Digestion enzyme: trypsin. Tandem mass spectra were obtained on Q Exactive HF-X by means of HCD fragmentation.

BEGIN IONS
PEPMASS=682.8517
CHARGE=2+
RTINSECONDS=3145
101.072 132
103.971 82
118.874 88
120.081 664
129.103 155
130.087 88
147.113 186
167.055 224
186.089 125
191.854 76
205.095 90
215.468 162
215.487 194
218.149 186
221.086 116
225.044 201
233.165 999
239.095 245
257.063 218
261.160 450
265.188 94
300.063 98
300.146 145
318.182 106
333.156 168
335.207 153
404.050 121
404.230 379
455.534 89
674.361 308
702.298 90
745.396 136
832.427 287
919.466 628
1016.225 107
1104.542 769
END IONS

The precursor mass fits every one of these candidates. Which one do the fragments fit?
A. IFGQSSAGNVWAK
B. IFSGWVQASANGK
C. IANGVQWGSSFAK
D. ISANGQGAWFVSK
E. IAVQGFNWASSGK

IFGQSSAGNVWAK, choice A. In terms of matched b and y ions, the counts are 10 for A, 4 for B, 2 for C, 1 for D and 1 for E.

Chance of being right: 0.99
Peak labels: 101.072 imm. Q; 120.081 imm. F; 129.103 y1-H2O; 130.087 y1-NH3; 147.113 y1; 186.089 GQ internal; 205.095 FG internal; 218.149 y2; 233.165 a2; 261.160 b2; 318.182 b3; 333.156 FGQ internal; 404.230 y3; 674.361 y6; 745.396 y7; 832.427 y8; 919.466 y9; 1104.542 y11